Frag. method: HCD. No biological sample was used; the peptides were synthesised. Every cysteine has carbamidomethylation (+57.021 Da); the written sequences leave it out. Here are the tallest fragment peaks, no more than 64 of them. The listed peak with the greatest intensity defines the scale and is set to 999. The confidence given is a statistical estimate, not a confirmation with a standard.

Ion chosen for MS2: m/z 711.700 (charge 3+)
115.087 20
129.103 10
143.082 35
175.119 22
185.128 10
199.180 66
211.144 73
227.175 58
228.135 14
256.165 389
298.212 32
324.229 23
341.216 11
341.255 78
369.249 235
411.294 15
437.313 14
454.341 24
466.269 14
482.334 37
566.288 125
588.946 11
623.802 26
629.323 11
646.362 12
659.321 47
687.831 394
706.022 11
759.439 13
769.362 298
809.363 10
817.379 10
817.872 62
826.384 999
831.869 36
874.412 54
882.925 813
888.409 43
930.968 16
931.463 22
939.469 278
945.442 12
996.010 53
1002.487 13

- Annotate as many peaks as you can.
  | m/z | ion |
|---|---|
| 826.384 | y14^2 |
| 882.925 | y15^2 |
| 687.831 | y12^2 |
| 256.165 | b3 |
| 769.362 | y13^2 |
| 939.469 | y16^2 |
| 369.249 | b4 |
| 566.288 | y9^2 |
| 341.255 | a4 |
| 199.180 | internal LL-28 |
| 817.872 | y14-17^2 |
| 227.175 | internal LL |
| 874.412 | y15-17^2 |
| 996.010 | y17^2 |
| 659.321 | y11^2 |
| 482.334 | b5 |
| 143.082 | b2 |
| 298.212 | internal ALL |
| 623.802 | y10^2 |
| 454.341 | a5 |
| 175.119 | y1 |
| 115.087 | a2 |
| 411.294 | internal ALLI |
| 228.135 | internal IN |
| 759.439 | b7 |
| 706.022 | precursor-17^3 |
| 341.216 | internal LIN |
| 185.128 | internal AL |
| 817.379 | y14-18^2 |

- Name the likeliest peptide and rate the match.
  {"AALLINYGADVNLRCANER": 0.99}

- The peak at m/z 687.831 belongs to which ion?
  m/z 687.831 is labelled y12^2, which refers to the last 12 residues (GADVNLRCANER), charge 2+.